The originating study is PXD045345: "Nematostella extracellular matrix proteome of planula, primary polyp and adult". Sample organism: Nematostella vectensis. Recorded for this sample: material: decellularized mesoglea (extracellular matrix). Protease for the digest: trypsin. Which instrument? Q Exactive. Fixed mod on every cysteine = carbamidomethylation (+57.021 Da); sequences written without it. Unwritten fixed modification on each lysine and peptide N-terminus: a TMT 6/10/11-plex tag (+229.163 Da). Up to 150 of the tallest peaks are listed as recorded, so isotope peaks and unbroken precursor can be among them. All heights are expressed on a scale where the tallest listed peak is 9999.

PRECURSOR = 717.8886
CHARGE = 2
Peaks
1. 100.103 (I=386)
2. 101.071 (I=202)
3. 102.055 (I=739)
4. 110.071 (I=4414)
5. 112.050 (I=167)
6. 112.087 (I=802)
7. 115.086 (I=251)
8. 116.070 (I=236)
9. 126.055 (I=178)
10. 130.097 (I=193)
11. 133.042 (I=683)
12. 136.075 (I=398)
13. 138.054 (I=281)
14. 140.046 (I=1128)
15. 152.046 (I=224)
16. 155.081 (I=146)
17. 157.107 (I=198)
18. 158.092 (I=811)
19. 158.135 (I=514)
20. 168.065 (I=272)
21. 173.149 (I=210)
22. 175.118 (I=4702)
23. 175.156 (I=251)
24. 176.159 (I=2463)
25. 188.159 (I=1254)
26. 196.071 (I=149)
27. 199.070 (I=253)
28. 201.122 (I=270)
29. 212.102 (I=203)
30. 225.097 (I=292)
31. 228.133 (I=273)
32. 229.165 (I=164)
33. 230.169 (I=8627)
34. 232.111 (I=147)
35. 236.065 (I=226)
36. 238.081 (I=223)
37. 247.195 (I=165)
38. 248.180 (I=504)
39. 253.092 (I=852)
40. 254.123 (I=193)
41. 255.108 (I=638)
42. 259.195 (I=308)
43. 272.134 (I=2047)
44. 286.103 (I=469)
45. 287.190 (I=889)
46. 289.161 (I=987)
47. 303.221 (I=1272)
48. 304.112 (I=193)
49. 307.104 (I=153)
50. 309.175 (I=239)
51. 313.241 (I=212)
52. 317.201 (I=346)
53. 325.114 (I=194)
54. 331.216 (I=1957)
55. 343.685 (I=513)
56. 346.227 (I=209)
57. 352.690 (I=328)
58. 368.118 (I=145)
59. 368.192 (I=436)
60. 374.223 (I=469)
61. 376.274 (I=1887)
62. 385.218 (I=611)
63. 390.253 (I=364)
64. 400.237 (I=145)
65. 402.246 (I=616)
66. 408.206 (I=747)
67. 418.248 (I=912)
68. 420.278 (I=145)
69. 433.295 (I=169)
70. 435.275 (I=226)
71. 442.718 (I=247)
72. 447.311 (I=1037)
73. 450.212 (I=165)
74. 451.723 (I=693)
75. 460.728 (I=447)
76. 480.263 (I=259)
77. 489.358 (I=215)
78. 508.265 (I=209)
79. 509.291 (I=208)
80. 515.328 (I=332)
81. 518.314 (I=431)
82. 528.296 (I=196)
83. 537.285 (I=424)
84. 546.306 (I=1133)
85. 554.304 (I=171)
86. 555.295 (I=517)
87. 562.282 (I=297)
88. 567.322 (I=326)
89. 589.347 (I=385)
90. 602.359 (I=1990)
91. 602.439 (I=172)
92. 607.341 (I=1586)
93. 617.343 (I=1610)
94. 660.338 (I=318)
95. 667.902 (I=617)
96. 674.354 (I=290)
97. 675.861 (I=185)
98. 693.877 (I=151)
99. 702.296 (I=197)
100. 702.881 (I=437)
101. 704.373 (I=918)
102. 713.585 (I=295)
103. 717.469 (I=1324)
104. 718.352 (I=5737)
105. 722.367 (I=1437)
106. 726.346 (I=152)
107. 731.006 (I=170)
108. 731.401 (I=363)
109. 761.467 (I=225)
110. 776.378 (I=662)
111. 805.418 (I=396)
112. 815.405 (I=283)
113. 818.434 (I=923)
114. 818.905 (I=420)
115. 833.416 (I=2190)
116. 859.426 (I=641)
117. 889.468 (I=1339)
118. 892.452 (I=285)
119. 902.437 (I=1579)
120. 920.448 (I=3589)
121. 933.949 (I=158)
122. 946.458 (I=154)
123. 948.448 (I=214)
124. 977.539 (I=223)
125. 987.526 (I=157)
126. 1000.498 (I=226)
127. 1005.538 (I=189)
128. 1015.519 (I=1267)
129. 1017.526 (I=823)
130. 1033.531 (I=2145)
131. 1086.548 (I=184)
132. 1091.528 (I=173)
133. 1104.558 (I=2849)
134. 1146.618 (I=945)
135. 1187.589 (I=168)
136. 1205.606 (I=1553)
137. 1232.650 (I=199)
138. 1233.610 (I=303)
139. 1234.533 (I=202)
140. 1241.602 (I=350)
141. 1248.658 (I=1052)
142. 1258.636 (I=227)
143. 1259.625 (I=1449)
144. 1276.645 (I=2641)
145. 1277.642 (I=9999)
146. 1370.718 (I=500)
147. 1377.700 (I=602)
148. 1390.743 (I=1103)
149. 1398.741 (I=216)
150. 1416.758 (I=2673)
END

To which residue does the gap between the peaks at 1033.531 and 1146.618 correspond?
The interval measures 113.087 and matches leucine or isoleucine (L/I), residue mass 113.084.

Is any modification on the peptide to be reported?
No.

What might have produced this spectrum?
TSQASESIINR
Reliability: 0.99

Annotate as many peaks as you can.
175.118: y1
289.161: y2
402.246: y3
515.328: y4
602.359: y5
731.401: y6
818.434: y7
889.468: y8
1017.526: y9
1104.558: y10
331.216: b1
418.248: b2
546.306: b3
617.343: b4
704.373: b5
833.416: b6
920.448: b7
1033.531: b8
1146.618: b9
157.107: y1-H2O
158.092: y1-NH3
272.134: y2-NH3
385.218: y3-NH3
1000.498: y9-NH3
1086.548: y10-H2O
400.237: b2-H2O
528.296: b3-H2O
815.405: b6-H2O
902.437: b7-H2O
1015.519: b8-H2O
303.221: a1
390.253: a2
518.314: a3
589.347: a4
805.418: a6
892.452: a7
1005.538: a8
286.103: int(SES-H2O)
304.112: int(SES)
101.071: imm(Q)
102.055: imm(E)
112.087: imm(R-NH3)
230.169: whole tag

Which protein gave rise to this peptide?
Regulator of G-protein signaling 7 (NEMVEDRAFT_v1g230662, A7SPN2), residues 218 to 228.